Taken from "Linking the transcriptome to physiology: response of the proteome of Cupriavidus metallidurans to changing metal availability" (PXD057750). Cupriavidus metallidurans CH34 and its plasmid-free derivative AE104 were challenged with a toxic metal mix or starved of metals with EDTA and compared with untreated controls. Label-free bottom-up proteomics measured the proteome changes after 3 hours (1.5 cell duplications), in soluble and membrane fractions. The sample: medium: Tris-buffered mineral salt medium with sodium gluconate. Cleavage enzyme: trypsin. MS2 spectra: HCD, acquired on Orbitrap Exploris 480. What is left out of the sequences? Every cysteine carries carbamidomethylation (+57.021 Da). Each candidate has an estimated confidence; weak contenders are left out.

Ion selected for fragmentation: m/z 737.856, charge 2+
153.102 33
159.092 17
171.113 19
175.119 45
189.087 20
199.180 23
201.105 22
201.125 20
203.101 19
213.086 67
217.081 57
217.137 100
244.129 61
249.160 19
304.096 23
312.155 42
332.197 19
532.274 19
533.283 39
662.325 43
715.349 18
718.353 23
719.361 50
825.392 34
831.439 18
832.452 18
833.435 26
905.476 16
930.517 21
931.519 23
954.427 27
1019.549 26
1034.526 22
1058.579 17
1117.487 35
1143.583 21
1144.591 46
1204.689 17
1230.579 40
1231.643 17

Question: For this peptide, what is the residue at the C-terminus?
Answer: Arginine, written R.

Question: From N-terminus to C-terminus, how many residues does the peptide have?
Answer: Length: 11 residues.

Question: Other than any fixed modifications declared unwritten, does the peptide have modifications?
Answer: None to report.

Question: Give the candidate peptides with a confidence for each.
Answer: MILYEYPFNER, 0.99

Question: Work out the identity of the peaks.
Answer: 175.119 y(1); 662.325 y(5); 825.392 y(6); 954.427 y(7); 1117.487 y(8); 1230.579 y(9); 217.137 a(2)

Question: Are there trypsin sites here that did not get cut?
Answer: Missed cleavages: none.

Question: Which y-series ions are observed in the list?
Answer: y1, y5, y6, y7, y8 and y9.

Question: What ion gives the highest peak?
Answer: That's a(2) at m/z 217.137, in other words the first 2 residues (MI), charge 1+, minus CO.